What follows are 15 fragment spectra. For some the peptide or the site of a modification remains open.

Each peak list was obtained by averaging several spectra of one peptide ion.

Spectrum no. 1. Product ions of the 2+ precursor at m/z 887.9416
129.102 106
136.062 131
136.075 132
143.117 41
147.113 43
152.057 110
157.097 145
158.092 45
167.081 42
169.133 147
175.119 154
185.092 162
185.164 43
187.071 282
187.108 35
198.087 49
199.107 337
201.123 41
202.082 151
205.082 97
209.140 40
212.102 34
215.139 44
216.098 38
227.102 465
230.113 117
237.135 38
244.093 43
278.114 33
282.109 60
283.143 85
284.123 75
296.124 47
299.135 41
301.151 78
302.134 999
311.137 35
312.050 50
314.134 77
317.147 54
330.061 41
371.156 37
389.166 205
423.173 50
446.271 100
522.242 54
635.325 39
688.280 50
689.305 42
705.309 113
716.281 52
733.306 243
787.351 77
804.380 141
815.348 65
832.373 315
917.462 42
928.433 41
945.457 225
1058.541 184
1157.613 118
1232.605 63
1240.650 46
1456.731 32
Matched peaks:
136.075: immonium Y
157.097: SP-CO internal
167.081: SP-H2O internal
185.092: SP internal
187.071: y2-H2O
198.087: QS-H2O internal
199.107: PE-CO internal
201.123: VT internal
205.082: y2
209.140: HV-CO internal
212.102: TQ-H2O internal
216.098: QS internal
227.102: PE internal
230.113: TQ internal
237.135: HV internal
278.114: YN internal
283.143: a2
284.123: y3-H2O
296.124: SPE-H2O internal
299.135: TQS-H2O internal
302.134: y3
311.137: b2
314.134: SPE internal
317.147: TQS internal
371.156: y4-H2O
389.166: y4
423.173: NGNH internal
705.309: a6
716.281: b6-NH3
733.306: b6
804.380: a7
815.348: b7-NH3
832.373: b7
917.462: a8
928.433: b8-NH3
945.457: b8
1058.541: b9
1157.613: b10
1240.650: b11-H2O
1456.731: b13-NH3
Possible peptides:
#1 FYNGNHVILVTQSPEG | very high
Mods: none

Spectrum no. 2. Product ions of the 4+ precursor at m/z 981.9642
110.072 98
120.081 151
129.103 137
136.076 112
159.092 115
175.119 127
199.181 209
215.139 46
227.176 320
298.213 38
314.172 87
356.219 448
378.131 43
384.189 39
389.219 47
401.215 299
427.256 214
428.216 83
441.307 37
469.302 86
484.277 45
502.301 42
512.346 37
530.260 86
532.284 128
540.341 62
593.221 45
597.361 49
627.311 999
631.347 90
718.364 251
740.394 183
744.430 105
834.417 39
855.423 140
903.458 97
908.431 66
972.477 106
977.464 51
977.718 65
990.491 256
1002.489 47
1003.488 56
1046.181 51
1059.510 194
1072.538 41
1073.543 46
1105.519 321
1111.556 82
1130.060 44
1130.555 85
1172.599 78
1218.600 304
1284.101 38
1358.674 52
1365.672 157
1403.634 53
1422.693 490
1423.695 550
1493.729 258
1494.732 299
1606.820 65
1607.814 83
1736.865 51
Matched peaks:
110.072: immonium H
120.081: immonium F
136.076: immonium Y
159.092: immonium W
175.119: y1
378.131: b3
428.216: y7^2+
530.260: y9^2+
532.284: y5
718.364: y6
855.423: y7
908.431: y15^2+
972.477: y16^2+
977.464: parent-H2O^4+
977.718: parent-NH3^4+
1002.489: y8
1003.488: y8 iso1
1059.510: y9
1072.538: y18^2+
1130.060: y19^2+
1130.555: y19^2+ iso1
1172.599: y10
1284.101: b22^2+
1358.674: y11
Possible peptides:
#1 FDDTN[Deamidated]PVKEDIEYVDSIKNDVEWLGFHWSGNVR | high
Mods: deamidation on N5

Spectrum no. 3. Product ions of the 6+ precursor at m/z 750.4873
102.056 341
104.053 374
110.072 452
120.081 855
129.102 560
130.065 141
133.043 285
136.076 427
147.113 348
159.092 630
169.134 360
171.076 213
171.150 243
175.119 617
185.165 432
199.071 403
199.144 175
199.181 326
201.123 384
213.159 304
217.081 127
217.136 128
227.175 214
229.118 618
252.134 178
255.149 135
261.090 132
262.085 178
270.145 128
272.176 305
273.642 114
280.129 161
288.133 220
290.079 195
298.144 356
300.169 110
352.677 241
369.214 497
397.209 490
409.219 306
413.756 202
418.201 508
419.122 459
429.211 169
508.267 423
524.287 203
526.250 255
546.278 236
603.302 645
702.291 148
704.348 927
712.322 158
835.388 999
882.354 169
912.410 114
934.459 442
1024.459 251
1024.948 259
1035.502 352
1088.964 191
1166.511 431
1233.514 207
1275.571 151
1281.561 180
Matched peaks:
102.056: a1
104.053: immonium M
110.072: immonium H
120.081: immonium F
133.043: immonium C(cam)
159.092: immonium W
171.150: VV-CO internal
175.119: y1
199.071: b2-H2O
199.144: VV internal
201.123: TV internal
217.081: b2
229.118: VE internal
262.085: C[Carbamidomethyl]E-CO internal
272.176: WL-CO internal
273.642: y4^2+
290.079: C[Carbamidomethyl]E internal
298.144: b3-H2O
300.169: WL internal
352.677: y6^2+
397.209: b4-H2O
409.219: y3
418.201: y7^2+
419.122: C[Carbamidomethyl]EE internal
429.211: EWL internal
526.250: b5-H2O
546.278: y4
603.302: y5
704.348: y6
712.322: b6-H2O
835.388: y7
934.459: y8
1024.459: y18^2+
1024.948: y18^2+ iso1
1035.502: y9
1088.964: y19^2+
1233.514: y21^2+
1281.561: y11
Possible peptides:
#1 ESVVEWLMTN[Deamidated]HPHDC[Carbamidomethyl]PVC[Carbamidomethyl]EEGGNC[Carbamidomethyl]HLQDMTVMTGHSFR | high
Mods: deamidation on N10, carbamidomethylation on C15, carbamidomethylation on C18 and carbamidomethylation on C24

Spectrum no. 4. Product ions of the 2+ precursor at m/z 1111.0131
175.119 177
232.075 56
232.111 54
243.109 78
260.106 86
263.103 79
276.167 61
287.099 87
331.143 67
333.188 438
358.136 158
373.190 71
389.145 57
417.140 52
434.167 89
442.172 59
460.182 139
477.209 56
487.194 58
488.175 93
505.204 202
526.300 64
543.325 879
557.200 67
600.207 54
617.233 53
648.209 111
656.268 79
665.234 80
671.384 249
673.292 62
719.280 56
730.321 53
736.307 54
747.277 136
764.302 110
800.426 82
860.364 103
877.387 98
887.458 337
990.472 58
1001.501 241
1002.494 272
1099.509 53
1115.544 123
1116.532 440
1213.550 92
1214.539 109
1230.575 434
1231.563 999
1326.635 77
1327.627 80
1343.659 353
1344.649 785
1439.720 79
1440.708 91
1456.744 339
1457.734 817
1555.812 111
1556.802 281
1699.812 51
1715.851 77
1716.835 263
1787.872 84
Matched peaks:
175.119: y1
232.075: AC[Carbamidomethyl] internal
232.111: C[Carbamidomethyl]V-CO internal
243.109: GNA internal
260.106: C[Carbamidomethyl]V internal
263.103: b2
276.167: y2
287.099: DGN internal
331.143: AC[Carbamidomethyl]V internal
333.188: y3
358.136: DGNA internal
373.190: C[Carbamidomethyl]VL internal
417.140: b4-NH3
434.167: b4
477.209: a5
487.194: b5-H2O
488.175: b5-NH3
505.204: b5
526.300: y5-NH3
543.325: y5
648.209: b6-NH3
665.234: b6
671.384: y6
736.307: a7
747.277: b7-NH3
764.302: b7
800.426: y7
860.364: b8-NH3
877.387: b8
887.458: y8
990.472: b9
1001.501: y9
1002.494: y9 iso1
1099.509: y10-NH3
1116.532: y10
1213.550: y11-H2O
1214.539: y11-NH3
1231.563: y11
1326.635: y12-H2O
1327.627: y12-H2O iso1
1344.649: y12
1439.720: y13-H2O
1440.708: y13-NH3
1457.734: y13
1556.802: y14
1716.835: y15
1787.872: y16
Possible peptides:
#1 FDGNAC[Carbamidomethyl]VLLN[Deamidated]N[Deamidated]NSEQPIGTR | low
#2 FDGNAC[Carbamidomethyl]VLLN[Deamidated]NN[Deamidated]SEQPIGTR | low
The fragments leave the site open.

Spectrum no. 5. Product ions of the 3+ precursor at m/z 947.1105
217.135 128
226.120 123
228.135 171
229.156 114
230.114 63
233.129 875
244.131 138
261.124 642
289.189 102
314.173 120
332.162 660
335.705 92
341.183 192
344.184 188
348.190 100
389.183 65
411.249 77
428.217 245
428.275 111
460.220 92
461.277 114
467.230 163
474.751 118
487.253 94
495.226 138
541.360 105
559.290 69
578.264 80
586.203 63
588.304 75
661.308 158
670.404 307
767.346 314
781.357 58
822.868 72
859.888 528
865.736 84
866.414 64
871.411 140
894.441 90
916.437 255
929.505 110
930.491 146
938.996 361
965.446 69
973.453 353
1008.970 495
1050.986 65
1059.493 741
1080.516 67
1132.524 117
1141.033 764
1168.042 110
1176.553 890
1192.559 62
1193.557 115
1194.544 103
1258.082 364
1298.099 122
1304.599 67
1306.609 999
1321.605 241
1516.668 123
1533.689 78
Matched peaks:
226.120: QP internal
228.135: b3
233.129: PY-CO internal
261.124: PY internal
332.162: PYA internal
335.705: y5^2+
411.249: y3-NH3
428.275: y3
474.751: y7^2+
495.226: PYAY internal
541.360: y4
559.290: b6
586.203: PDEED internal
661.308: y10^2+
670.404: y5
767.346: y12^2+
822.868: y13-NH3^2+
859.888: y14^2+
871.411: y22^3+
894.441: b9
916.437: y15^2+
930.491: y7-H2O
973.453: y16^2+
1008.970: y17^2+
1050.986: y18-NH3^2+
1059.493: y18^2+
1132.524: y19-NH3^2+
1141.033: y19^2+
1168.042: y20-NH3^2+
1176.553: y20^2+
1192.559: y9
1258.082: y21^2+
1298.099: y22-NH3^2+
1321.605: y10
1516.668: y12-NH3
1533.689: y12
Possible peptides:
#1 GAVPYAYTANLGQPDEEDYDEIPRR | very high
Mods: none

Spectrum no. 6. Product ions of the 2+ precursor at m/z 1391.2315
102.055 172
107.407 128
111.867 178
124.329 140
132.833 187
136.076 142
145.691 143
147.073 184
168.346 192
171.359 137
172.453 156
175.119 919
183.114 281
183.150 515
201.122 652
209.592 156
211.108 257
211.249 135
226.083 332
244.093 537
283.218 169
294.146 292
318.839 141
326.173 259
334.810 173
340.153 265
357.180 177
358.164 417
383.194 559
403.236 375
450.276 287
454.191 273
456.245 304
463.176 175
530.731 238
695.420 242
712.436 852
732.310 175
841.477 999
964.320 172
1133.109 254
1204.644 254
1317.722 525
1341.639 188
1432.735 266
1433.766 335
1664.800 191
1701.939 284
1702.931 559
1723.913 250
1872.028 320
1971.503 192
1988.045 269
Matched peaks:
102.055: a1
175.119: y1
201.122: a2
211.108: b2-H2O
226.083: EN-H2O internal
244.093: EN internal
326.173: PLN[Deamidated] internal
340.153: b3-H2O
357.180: ENL internal
358.164: b3
383.194: PLN[Deamidated]G internal
403.236: y3
454.191: b4-H2O
456.245: VENL internal
695.420: y6-NH3
712.436: y6
841.477: y7
1204.644: y10
1317.722: y11
1432.735: y12
1701.939: y15
1702.931: y15 iso1
1872.028: y17
Possible peptides:
#1 EVENLPLN[Deamidated]GIGLVDLTFDEPLVLDR | high
Mods: deamidation on N8

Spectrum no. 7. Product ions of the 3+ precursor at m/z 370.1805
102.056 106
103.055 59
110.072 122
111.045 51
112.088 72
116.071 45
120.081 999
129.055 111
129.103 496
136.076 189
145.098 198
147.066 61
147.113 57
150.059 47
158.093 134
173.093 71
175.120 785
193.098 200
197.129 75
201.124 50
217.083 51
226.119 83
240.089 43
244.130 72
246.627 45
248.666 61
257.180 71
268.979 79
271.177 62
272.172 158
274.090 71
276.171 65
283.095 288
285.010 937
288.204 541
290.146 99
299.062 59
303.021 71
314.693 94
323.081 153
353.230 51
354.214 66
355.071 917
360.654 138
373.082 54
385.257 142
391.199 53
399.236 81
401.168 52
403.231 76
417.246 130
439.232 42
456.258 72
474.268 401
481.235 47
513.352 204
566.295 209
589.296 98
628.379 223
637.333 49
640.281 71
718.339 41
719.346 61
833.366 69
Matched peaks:
102.056: immonium E
112.088: immonium R-NH3
120.081: immonium F
158.093: y1-NH3
175.120: y1
271.177: y2-NH3
276.171: b2
288.204: y2
391.199: b3
399.236: y3-H2O
417.246: y3
456.258: y4-H2O
474.268: y4
481.235: y8^2+
589.296: y5
718.339: y6
833.366: y7
Possible peptides:
#1 FKDEN[Deamidated]GEIR | very high
Mods: deamidation on N5

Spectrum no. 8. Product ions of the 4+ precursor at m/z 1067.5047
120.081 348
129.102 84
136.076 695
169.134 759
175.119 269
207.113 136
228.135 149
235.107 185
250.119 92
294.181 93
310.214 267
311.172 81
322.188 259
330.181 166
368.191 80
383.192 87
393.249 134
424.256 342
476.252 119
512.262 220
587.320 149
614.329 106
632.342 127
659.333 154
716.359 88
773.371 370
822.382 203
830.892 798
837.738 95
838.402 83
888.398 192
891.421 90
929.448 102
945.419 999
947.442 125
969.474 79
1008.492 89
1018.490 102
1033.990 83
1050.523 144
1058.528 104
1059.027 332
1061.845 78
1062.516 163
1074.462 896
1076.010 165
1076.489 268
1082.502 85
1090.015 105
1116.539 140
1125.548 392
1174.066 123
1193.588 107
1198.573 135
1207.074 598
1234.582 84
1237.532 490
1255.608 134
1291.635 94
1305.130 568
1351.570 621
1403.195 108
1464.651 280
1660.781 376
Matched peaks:
120.081: immonium F
136.076: immonium Y
175.119: y1
207.113: a2
228.135: AGV internal
235.107: b2
294.181: PVP internal
310.214: PVI internal
322.188: y2
330.181: b3-H2O
393.249: PVPV internal
476.252: b5
614.329: b7-H2O
632.342: b7
1018.490: b19^2+
1059.027: y17^2+
1076.010: b20^2+
1116.539: y18^2+
1125.548: b21^2+
1198.573: b22-NH3^2+
1207.074: b22^2+
1255.608: b23^2+
1305.130: b24^2+
1403.195: b26^2+
Possible peptides:
#1 FSLGAGVGVVEHPYKDYDTDVYPVPVIN[Deamidated]YEGDN[Deamidated]FWFR | high
Mods: deamidation on N28 and deamidation on N33

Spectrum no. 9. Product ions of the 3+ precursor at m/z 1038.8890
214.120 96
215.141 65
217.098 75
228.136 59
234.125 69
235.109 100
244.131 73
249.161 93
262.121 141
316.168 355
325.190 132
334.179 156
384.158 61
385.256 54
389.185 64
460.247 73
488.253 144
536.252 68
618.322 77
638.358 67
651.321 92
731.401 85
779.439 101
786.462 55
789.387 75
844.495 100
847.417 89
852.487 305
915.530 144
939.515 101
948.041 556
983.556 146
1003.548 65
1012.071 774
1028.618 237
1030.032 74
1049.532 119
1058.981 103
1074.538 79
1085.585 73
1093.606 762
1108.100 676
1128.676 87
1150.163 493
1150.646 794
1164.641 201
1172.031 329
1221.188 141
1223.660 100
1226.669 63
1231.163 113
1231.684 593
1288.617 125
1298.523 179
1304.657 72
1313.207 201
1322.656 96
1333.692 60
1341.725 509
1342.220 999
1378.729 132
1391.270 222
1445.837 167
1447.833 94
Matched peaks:
215.141: TL internal
217.098: b2-H2O
235.109: b2
316.168: b3-H2O
334.179: b3
384.158: GYY internal
385.256: y3
389.185: YGAP internal
939.515: y17-NH3^2+
948.041: y17^2+
983.556: y18^2+
1003.548: y19-NH3^2+
1012.071: y19^2+
1074.538: b9-H2O
1093.606: y20^2+
1150.163: y21^2+
1150.646: y21^2+ iso1
1231.684: y22^2+
1313.207: y23^2+
1341.725: y24^2+
1342.220: y24^2+ iso1
1391.270: y25^2+
Possible peptides:
#1 FSVVGYYLYGAPANGNTLQGQLFLRPLR | high
Mods: none

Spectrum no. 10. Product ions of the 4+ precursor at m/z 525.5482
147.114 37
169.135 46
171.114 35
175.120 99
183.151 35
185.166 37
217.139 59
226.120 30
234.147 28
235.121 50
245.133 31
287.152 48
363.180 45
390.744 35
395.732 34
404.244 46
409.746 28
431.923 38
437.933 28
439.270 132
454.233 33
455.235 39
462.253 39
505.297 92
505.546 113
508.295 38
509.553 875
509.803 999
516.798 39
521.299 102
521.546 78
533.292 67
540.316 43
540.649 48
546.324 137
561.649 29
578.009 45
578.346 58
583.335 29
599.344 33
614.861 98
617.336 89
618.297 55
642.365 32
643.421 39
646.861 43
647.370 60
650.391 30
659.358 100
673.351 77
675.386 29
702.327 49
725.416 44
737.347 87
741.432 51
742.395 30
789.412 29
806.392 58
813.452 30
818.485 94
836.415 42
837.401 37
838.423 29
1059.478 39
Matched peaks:
175.120: y1
287.152: b2-NH3
395.732: b6-NH3^2+
404.244: b6^2+
509.553: parent-CH4SO^4+
509.803: parent-CH4SO^4+ iso1
521.299: b8^2+
561.649: y13^3+
599.344: y14^3+
614.861: y10-CH4SO^2+
642.365: b15^3+
646.861: y10^2+
647.370: y10^2+ iso1
725.416: y6-CH4SO
789.412: y6
Possible peptides:
#1 FRLPHRPHLRPAWM[Oxidation]IR | high
Mods: oxidation on M14

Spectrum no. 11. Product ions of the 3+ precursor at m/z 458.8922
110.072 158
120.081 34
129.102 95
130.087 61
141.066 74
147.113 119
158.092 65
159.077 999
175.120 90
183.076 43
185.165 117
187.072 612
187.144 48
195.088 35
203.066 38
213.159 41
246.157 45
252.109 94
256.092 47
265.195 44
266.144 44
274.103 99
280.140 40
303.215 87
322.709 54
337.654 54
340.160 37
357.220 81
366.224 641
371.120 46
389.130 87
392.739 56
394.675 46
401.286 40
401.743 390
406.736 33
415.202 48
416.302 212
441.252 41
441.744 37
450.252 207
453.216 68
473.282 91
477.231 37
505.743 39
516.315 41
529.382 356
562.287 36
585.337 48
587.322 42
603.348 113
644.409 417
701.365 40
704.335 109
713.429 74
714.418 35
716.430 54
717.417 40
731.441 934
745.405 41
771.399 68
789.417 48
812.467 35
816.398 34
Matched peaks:
110.072: immonium H
158.092: y1-NH3
175.120: y1
246.157: y2
252.109: b3
280.140: b6^2+
337.654: b7^2+
394.675: b8^2+
453.216: parent-NH3^3+
473.282: y5
477.231: y9^2+
505.743: y10^2+
562.287: y11^2+
587.322: y6
701.365: y7
816.398: y8
Possible peptides:
#1 GGHLGHDNNGGIAR | high
Mods: none

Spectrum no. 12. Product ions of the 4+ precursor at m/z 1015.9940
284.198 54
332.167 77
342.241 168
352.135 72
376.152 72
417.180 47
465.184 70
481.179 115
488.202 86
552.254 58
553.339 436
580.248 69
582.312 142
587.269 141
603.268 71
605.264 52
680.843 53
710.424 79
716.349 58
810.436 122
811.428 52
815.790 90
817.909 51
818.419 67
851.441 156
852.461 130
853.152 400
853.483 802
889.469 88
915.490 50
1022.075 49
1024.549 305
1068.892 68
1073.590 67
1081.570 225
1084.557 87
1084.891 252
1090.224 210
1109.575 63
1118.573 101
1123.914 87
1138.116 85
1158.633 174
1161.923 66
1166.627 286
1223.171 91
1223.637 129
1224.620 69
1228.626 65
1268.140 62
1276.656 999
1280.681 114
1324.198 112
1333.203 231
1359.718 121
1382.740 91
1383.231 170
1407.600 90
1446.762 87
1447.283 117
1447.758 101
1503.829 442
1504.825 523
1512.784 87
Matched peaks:
352.135: b3
376.152: M[Oxidation]EV internal
417.180: b4-CH4SO
481.179: b4
488.202: PMMQ internal
552.254: a5
580.248: b5
582.312: y4
587.269: PMMQV internal
680.843: y11^2+
851.441: y23^3+
1109.575: y9
1268.140: y23-NH3^2+
1276.656: y23^2+
1324.198: y24-H2O^2+
1333.203: y24^2+
1382.740: y25^2+
1383.231: y25^2+ iso1
1446.762: y26^2+
1447.283: y26^2+ iso1
Possible peptides:
#1 GFM[Oxidation]EVETPMMQVIPGGASARPFITHHNALDLDMYLR | high
Mods: oxidation on M3

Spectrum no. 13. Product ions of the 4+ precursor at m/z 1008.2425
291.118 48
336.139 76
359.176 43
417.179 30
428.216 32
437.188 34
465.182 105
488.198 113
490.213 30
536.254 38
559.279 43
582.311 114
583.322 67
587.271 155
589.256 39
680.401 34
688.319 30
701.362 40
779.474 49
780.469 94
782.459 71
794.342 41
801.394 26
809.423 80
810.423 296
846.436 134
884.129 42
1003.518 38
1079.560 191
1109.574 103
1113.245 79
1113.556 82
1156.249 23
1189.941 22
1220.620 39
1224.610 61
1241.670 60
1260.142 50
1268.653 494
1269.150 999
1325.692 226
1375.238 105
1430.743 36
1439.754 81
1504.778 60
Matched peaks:
336.139: b3
359.176: MQV internal
437.188: a4
465.182: b4
488.198: PMMQ internal
490.213: MMQV internal
582.311: y4
583.322: y4 iso1
587.271: PMMQV internal
794.342: b7
810.423: y6
846.436: y23^3+
884.129: y24^3+
1003.518: y27^3+
1079.560: y29^3+
1109.574: y9
1113.245: y30^3+
1156.249: y31^3+
1220.620: y22^2+
1224.610: y10
1260.142: y23-H2O^2+
1269.150: y23^2+
1325.692: y24^2+
1375.238: y25^2+
1430.743: y26-NH3^2+
1504.778: y27^2+
Possible peptides:
#1 GFMEVETPMMQVIPGGAAARPFITHHN[Deamidated]ALDLDMYLR | high
Mods: deamidation on N27

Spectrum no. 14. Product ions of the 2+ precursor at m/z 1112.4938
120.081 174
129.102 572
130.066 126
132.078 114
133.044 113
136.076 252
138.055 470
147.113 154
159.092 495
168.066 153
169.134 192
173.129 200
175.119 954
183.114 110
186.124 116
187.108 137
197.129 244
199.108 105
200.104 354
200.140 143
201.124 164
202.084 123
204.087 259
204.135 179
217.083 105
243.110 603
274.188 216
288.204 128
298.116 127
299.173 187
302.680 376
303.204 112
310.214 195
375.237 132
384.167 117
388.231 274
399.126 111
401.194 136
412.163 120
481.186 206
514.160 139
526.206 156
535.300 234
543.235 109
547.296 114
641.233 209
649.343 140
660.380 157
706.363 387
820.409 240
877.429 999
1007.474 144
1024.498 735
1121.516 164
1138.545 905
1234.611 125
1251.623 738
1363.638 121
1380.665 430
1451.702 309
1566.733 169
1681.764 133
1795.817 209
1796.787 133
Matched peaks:
120.081: immonium F
159.092: immonium W
175.119: y1
243.110: b3
274.188: y2
388.231: y3
412.163: b4-NH3
526.206: b5-NH3
535.300: y4
543.235: b5
641.233: b6-NH3
649.343: y5
706.363: y6
820.409: y7
877.429: y8
1007.474: y9-NH3
1024.498: y9
1121.516: y10-NH3
1138.545: y10
1251.623: y11
1363.638: y12-NH3
1380.665: y12
1451.702: y13
1566.733: y14
1681.764: y15
1795.817: y16
Possible peptides:
#1 GGQWNDDAELNFGNGNFNVR | very high
Mods: none

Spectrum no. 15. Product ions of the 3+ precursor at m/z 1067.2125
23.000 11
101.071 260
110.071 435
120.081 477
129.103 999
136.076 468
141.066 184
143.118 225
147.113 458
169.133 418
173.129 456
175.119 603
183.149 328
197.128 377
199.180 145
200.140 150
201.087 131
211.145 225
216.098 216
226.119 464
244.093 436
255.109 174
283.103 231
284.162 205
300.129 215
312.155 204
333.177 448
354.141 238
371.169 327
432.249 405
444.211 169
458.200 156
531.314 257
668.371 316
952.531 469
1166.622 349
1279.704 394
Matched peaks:
101.071: immonium Q
110.071: immonium H
120.081: immonium F
129.103: y1-H2O
147.113: y1
216.098: NT internal
244.093: DQ internal
283.103: b4-NH3
300.129: b4
333.177: y3
354.141: b5-NH3
371.169: b5
432.249: y4
444.211: TVDQ internal
458.200: b6
531.314: y5
668.371: y6
952.531: y9
1166.622: y11
1279.704: y12
Possible peptides:
#1 GGANASNTFSGTLTVTVDQVLVN[Deamidated]GNLHVVGEK | high
Mods: deamidation on N23

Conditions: The sample under study is from Escherichia coli. Method used for fragmentation: HCD.